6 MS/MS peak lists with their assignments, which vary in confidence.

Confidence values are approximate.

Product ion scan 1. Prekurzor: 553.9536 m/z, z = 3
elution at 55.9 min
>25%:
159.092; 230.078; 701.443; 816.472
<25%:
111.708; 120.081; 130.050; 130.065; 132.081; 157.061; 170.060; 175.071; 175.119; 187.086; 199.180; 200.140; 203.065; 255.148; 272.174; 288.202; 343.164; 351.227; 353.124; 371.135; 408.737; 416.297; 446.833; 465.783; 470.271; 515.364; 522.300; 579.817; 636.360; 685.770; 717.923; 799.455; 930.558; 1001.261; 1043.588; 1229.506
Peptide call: DSWLDNIDWVKIR (near certain)
Bond coverage: 10 of 12; Order taken from the database: D1-S2, N6-I7
Peaks accounted for: y1 at 175.119, y2 at 288.202, y3 at 416.297, y4 at 515.364, y5 at 701.443, y5++ at 351.227, y6 at 816.472, y6++ at 408.737, y8 at 1043.588, y8++ at 522.300, y9++ at 579.817, y10++ at 636.360, b2 at 203.065, y3-NH3++ at 200.140, y6-NH3 at 799.455, b3-H2O at 371.135, a2 at 175.071, internal-DN at 230.078, imm W at 159.092

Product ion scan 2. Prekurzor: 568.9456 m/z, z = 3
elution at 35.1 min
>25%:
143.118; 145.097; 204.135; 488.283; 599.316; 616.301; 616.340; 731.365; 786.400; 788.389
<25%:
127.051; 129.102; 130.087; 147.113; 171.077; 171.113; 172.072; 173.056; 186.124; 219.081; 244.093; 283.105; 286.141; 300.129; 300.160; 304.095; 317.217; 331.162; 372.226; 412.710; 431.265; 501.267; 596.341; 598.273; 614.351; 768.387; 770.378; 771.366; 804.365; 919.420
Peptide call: GIKGELGDM[Oxidation]GDQGNIGK (near certain)
Bond coverage: 9 of 16; Order taken from the database: G1-I2, K3-M9
Peaks accounted for: y1 at 147.113, y2 at 204.135, y3 at 317.217, y4 at 431.265, y5 at 488.283, y6 at 616.340, y7 at 731.365, y8 at 788.389, b2 at 171.113, y1-H2O at 129.102, y1-NH3 at 130.087, y2-H2O at 186.124, y6-NH3 at 599.316, y6-NH3++ at 300.160, y8-H2O at 770.378, y8-NH3 at 771.366, a2 at 143.118, internal-GN at 172.072, internal-GD at 173.056, internal-DQ at 244.093, internal-LGD at 286.141, internal-QGN at 300.129

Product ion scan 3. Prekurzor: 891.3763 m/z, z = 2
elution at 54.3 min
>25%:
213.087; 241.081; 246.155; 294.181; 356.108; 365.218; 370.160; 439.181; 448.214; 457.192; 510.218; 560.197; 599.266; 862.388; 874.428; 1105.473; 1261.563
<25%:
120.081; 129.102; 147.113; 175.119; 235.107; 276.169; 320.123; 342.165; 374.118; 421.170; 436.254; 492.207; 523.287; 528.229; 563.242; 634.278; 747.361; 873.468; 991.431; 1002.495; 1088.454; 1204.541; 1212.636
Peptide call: [Acetyl]-SEDFGVNEDLADSDAR (near certain)
Bond coverage: 12 of 15; Order taken from the database: S1-D3, S13-D14
Peaks accounted for: y1 at 175.119, y2 at 246.155, y4 at 448.214, y5 at 563.242, y6 at 634.278, y7 at 747.361, y8 at 862.388, y9 at 991.431, y10 at 1105.473, y11 at 1204.541, y12 at 1261.563, b3 at 374.118, y10-NH3 at 1088.454, b2-H2O at 241.081, b3-H2O at 356.108, b5-H2O at 560.197, internal-DFG at 320.123, imm F at 120.081

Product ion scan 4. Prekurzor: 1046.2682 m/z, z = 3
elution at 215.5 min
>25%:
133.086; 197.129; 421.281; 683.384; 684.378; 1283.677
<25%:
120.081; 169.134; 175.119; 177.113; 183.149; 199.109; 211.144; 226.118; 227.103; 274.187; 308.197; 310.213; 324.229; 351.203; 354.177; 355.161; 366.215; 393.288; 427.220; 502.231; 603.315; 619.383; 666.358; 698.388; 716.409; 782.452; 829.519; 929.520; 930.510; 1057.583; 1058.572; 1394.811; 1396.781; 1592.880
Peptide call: FSSAPLIPLPTPPIIPVLPQ[Deamidated]QFVPPTNVR (toss-up) / FSSAPLIPLPTPPIIPVLPQQ[Deamidated]FVPPTNVR (long shot)
Peaks accounted for for the first candidate: y1 at 175.119, y2 at 274.187, y6 at 683.384, y7 at 782.452, y8 at 929.520, y9 at 1057.583, y11 at 1283.677, y14 at 1592.880, b6 at 603.315, y6-NH3 at 666.358, b7-H2O at 698.388, internal-PV-CO at 169.134, internal-PL-CO at 183.149, internal-PV at 197.129, internal-PT at 199.109, internal-PL at 211.144, internal-PQ[Deamidated] at 227.103, internal-PLP at 308.197, internal-IPV at 310.213, internal-PLI at 324.229, internal-PQ[Deamidated]Q at 355.161, internal-PLIP at 421.281, internal-PQ[Deamidated]QF at 502.231, internal-PTPPII at 619.383, imm F at 120.081

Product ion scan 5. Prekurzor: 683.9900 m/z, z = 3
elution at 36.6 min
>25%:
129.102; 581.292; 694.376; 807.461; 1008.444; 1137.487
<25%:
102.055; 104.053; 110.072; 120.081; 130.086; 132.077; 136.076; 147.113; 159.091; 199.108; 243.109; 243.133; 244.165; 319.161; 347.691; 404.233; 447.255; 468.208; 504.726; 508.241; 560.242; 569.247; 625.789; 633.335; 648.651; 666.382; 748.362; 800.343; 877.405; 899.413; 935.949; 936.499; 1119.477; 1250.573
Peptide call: [Acetyl]-M[Oxidation]GPTELLIEMEDWKGDK (near certain)
Bond coverage: 9 of 16; Order taken from the database: M1-L7, G15-D16
Peaks accounted for: y1 at 147.113, y3 at 319.161, y4 at 447.255, y5 at 633.335, y6 at 748.362, y7 at 877.405, y8 at 1008.444, y8++ at 504.726, y9 at 1137.487, y9++ at 569.247, y10 at 1250.573, y10++ at 625.789, y1-H2O at 129.102, y1-NH3 at 130.086, y9-H2O at 1119.477, y9-H2O++ at 560.242, internal-PT at 199.108, internal-EL at 243.133, imm E at 102.055, imm M at 104.053, imm W at 159.091

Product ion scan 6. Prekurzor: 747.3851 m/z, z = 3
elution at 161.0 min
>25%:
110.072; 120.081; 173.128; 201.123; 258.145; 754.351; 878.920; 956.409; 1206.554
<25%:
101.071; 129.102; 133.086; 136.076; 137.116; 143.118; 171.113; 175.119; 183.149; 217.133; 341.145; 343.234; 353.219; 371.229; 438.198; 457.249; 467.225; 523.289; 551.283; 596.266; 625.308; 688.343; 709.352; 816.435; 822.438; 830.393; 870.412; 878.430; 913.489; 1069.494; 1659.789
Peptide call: TVGLLPPQN[Deamidated]IHISDEWYTR (toss-up) / TVGLLPPQ[Deamidated]NIHISDEWYTR (toss-up)
Peaks accounted for for the first candidate: y1 at 175.119, y4 at 625.308, y5 at 754.351, y7 at 956.409, y8 at 1069.494, y9 at 1206.554, y13 at 1659.789, y13++ at 830.393, y14++ at 878.920, b2 at 201.123, b3 at 258.145, b4 at 371.229, y14-NH3++ at 870.412, b4-H2O at 353.219, a2 at 173.128, a4 at 343.234, internal-GL-CO at 143.118, internal-GL at 171.113, internal-PQN[Deamidated] at 341.145, internal-PPQN[Deamidated] at 438.198, internal-PPQN[Deamidated]I at 551.283, internal-PPQN[Deamidated]IH at 688.343, imm Q at 101.071, imm H at 110.072, imm Y at 136.076

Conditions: The sample under study is from Homo sapiens. Enzymatic digestion was performed using trypsin. The method of fragmentation was HCD.